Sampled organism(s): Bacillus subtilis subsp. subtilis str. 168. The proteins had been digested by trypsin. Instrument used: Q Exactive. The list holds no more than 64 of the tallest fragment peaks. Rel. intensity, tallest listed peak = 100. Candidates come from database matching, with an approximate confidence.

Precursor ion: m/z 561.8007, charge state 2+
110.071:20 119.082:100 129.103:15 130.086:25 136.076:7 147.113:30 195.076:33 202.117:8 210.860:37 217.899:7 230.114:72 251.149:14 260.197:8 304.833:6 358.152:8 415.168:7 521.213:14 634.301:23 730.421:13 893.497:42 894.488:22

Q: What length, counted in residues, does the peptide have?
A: Its length is 9 residues.

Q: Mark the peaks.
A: 147.113 y1; 260.197 y2; 730.421 y6; 893.497 y7; 230.114 b2; 129.103 y1-H2O; 130.086 y1-NH3; 202.117 a2; 251.149 int. HI; 358.152 int. GYH; 521.213 int. YGYH; 110.071 Imm-H; 136.076 Imm-Y

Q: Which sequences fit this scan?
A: TQYGYHIIK (0.99)

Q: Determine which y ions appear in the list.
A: y1, y2, y6 and y7.